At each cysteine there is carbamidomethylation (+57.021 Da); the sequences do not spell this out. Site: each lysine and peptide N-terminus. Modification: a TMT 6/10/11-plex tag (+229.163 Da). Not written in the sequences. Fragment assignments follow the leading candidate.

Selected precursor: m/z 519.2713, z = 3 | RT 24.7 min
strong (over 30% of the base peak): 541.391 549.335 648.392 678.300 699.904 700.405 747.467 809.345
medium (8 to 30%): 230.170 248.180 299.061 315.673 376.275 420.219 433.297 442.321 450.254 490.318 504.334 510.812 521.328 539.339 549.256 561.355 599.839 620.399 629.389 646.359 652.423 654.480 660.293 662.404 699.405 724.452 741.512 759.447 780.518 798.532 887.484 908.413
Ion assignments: 420.219 y4, 678.300 y6, 809.345 y7, 908.413 y8, 450.254 b2, 648.392 b4, 660.293 y6-H2O, 521.328 a3, 620.399 a4, 230.170 intact tag
Sequence: YGVVVMEESTGR
Estimated probability: 99%
PTMs: only the fixed ones | Chemical formula: C64[13C]4H111N16[15N]O22S | Calculated monoisotopic mass: 1554.7915 Da | Mass error: +0.4 ppm | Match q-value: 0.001 | Protein match: Mannose-1-phosphate guanylyltransferase 1 (CYT1, O22287) | Position in protein: 145-156 | Organism: Arabidopsis thaliana | Observed mass: 1554.792 Da | Order not shown by the fragments: Y1-G2, S9-R12

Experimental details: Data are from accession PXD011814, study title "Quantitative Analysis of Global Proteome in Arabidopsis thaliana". Species sampled: Arabidopsis thaliana. Cleavage enzyme: trypsin. Acquisition details: instrument Q Exactive, fragmentation HCD.